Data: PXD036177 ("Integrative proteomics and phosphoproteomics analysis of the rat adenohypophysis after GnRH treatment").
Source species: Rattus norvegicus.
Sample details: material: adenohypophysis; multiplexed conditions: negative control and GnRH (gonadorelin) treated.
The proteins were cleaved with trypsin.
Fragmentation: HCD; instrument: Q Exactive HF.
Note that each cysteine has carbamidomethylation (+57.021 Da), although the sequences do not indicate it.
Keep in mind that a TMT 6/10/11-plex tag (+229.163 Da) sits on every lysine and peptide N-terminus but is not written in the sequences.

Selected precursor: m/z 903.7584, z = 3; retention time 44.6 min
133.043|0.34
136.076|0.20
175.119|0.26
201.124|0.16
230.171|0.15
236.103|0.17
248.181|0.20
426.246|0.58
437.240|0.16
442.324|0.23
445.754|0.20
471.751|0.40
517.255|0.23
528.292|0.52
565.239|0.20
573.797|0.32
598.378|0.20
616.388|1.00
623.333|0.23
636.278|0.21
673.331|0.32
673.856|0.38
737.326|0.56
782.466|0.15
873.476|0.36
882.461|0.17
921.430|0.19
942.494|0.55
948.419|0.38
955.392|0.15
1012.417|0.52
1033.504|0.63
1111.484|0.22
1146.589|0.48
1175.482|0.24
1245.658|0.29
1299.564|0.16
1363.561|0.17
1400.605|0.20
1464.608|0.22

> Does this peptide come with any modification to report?
Reportable modification: yes; dioxidation on W15 and oxidation on M19.

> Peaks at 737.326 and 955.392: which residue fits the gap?
Measured gap 218.066 versus residue mass 218.069: a match to tryptophan (W) with dioxidation.

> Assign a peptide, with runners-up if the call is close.
LVSSPCCIVTSTYGW(+31.99)TANM(+15.99)ER 90%

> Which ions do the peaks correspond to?
| m/z | ion |
|---|---|
| 175.12 | y1 |
| 565.24 | y4 |
| 636.28 | y5 |
| 737.33 | y6 |
| 955.39 | y7 |
| 1012.42 | y8 |
| 1175.48 | y9 |
| 1363.56 | y11 |
| 1464.61 | y12 |
| 442.32 | b2 |
| 616.39 | b4 |
| 873.48 | b6 |
| 1033.50 | b7 |
| 1146.59 | b8 |
| 1245.66 | b9 |
| 673.33 | y6-CH4SO |
| 948.42 | y8-CH4SO |
| 1111.48 | y9-CH4SO |
| 1299.56 | y11-CH4SO |
| 1400.61 | y12-CH4SO |
| 598.38 | b4-H2O |
| 201.12 | int. VT |
| 133.04 | immonium C(cam) |
| 136.08 | immonium Y |
| 230.17 | cleaved tag |

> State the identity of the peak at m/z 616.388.
m/z 616.388: b4, the first 4 residues (LVSS), charge 1+.

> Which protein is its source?
Heat shock protein HSP 90-beta (Hsp90ab1, P34058), residues 584 to 604 (other genes whose proteins hold it: 1).